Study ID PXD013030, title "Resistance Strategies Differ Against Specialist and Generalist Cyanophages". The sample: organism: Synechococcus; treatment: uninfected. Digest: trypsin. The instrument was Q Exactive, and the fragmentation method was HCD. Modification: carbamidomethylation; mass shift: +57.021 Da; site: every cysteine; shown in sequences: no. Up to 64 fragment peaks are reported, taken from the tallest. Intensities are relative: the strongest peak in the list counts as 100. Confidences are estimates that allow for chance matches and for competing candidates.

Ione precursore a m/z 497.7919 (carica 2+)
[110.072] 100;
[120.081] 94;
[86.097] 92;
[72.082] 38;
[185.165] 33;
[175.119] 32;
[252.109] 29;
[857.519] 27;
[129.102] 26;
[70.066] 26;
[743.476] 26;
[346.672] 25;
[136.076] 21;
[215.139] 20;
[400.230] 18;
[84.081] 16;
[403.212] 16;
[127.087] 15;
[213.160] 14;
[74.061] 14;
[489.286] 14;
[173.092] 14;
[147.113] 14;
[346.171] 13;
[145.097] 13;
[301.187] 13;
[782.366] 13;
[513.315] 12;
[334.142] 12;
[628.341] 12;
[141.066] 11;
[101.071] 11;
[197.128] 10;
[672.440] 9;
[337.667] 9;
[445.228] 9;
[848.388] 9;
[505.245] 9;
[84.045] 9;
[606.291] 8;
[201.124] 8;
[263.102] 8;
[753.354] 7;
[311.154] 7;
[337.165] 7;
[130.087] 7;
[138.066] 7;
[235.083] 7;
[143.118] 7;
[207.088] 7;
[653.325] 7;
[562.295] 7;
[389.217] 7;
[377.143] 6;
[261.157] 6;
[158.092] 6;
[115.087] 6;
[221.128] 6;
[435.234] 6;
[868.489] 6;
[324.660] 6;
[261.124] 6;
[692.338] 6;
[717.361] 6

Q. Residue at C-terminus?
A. R, arginine.

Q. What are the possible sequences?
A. {"HNATVLALR": 0.99}

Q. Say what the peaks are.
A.
- 110.07: H immonium
- 86.10: L/I immonium
- 72.08: V immonium
- 175.12: y1
- 252.11: b2
- 857.52: y8
- 743.48: y7
- 74.06: T immonium
- 672.44: y6
- 235.08: b2-NH3
- 158.09: y1-NH3